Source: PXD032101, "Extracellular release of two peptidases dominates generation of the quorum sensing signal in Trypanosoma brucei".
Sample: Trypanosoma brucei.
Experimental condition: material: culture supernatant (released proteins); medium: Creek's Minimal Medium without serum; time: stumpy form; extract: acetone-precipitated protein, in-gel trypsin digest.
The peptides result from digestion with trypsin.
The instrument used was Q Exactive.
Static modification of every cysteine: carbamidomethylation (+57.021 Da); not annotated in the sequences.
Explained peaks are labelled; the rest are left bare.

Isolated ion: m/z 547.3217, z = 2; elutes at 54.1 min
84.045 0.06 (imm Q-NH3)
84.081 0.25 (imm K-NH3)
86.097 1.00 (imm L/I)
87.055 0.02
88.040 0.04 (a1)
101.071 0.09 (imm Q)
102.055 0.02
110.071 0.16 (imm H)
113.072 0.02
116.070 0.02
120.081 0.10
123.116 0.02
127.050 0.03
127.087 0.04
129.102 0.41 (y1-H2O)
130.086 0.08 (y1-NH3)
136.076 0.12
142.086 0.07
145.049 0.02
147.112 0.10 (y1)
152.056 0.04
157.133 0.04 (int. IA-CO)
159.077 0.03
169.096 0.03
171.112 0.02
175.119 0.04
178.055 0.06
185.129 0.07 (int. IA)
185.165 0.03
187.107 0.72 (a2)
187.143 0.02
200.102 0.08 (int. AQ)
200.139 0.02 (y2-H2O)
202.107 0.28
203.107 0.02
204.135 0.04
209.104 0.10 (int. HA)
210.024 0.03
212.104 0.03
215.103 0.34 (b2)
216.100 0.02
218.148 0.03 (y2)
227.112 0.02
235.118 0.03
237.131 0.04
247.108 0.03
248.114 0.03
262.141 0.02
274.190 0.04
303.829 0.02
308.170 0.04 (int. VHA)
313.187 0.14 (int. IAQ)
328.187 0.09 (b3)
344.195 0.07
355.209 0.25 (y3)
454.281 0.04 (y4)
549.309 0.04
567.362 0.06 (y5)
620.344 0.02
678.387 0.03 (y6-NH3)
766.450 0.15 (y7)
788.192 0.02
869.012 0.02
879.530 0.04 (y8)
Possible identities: {"DVIAQIVHAK": "near certain"}
Formula: C49H84N14O14; Theoretical neutral mass: 1092.6291 Da; Matched intensity: 74%; Backbone bonds with an ion: 7 of 9; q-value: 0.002; Protein: 60S ribosomal protein L5, putative (Tb09.244.2730, Q38CY8); Residues: 59-68; Protein's organism: Trypanosoma brucei; Precursor neutral mass: 1092.629 Da; Order not shown by the fragments: D1-V2, A4-Q5